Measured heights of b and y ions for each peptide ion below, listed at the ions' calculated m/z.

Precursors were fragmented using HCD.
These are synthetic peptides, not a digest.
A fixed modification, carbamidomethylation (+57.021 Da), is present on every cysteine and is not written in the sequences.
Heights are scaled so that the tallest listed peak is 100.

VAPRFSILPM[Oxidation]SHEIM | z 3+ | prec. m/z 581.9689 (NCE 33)
150.058 20 y1
171.113 17 b2
263.142 5 y2
265.126 1 y4^2
329.687 5 b6^2
386.229 2 b7^2
424.267 2 b4
430.686 31 y7^2
487.228 3 y8^2
529.244 4 y4
571.335 2 b5
616.276 7 y5
658.367 27 b6
676.861 3 b12^2
741.382 9 b13^2
763.311 6 y6
771.451 100 b7
787.397 18 y13^2
797.924 2 b14^2
822.915 4 y14^2
860.364 71 y7
884.535 35 b8
973.448 4 y8

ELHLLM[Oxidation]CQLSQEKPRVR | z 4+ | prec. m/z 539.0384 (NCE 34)
175.119 39 y1
219.150 5 y5^3
243.134 13 b2
274.187 9 y2
328.222 14 y5^2
380.193 13 b3
392.743 5 y6^2
456.772 9 y7^2
493.277 11 b4
500.288 100 y8^2
521.246 14 b8^2
527.341 4 y4
556.830 66 y9^2
606.361 19 b5
620.860 14 y10^2
675.368 5 y16^3
685.334 5 b11^2
700.875 20 y11^2
774.393 5 y12^2
862.429 13 b14^2

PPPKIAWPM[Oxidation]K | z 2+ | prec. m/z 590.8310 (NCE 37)
147.113 26 y1
195.113 27 b2
294.148 18 y2
391.201 100 y3
395.734 10 b7^2
420.261 10 b4
444.261 2 b8^2
445.252 6 y7^2
493.778 27 y8^2
533.345 5 b5
542.305 56 y9^2
577.280 15 y4
604.382 10 b6
648.317 14 y5
761.401 17 y6
790.461 22 b7
889.496 6 y7
986.549 31 y8
1083.602 8 y9

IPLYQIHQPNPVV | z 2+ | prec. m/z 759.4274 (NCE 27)
211.144 24 b2
217.155 2 y2
314.207 61 y3
324.228 11 b3
428.250 3 y4
487.292 6 b4
497.279 11 b8^2
525.303 22 y5
545.806 1 b9^2
602.827 100 b10^2
615.350 13 b5
651.354 60 b11^2
653.362 6 y6
654.359 2 y11^2
700.888 50 b12^2
702.885 35 y12^2
728.434 8 b6
790.421 9 y7
865.493 11 b7
903.505 5 y8
993.552 34 b8
1031.563 6 y9
1090.604 2 b9
1194.627 12 y10
1204.647 38 b10
1307.711 8 y11
1404.763 3 y12

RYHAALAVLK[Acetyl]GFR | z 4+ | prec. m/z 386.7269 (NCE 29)
175.119 22 y1
229.119 6 b3^2
264.638 18 b4^2
275.161 10 y4^2
300.156 53 b5^2
322.187 7 y2
331.703 5 y5^2
356.698 83 b6^2
379.209 100 y3
392.217 93 b7^2
441.751 9 b8^2
457.231 5 b3
528.268 2 b4
549.314 58 y4
599.305 28 b5
662.398 16 y5
712.389 13 b6
783.426 49 b7
882.494 25 b8

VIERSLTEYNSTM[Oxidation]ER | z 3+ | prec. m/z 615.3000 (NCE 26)
175.119 3 y1
213.160 16 b2
304.162 5 y2
320.142 6 y5^2
342.202 2 b3
377.163 3 y6^2
400.237 6 b7^2
451.197 12 y3
458.695 9 y7^2
464.759 14 b8^2
498.303 2 b4
546.290 5 b9^2
552.245 33 y4
639.277 70 y5
646.828 6 b11^2
698.420 19 b6
753.320 66 y6
799.467 23 b7
816.370 45 y13^2
872.912 16 y14^2
916.383 23 y7
928.510 100 b8
1045.426 8 y8
1091.573 27 b9
1205.616 3 b10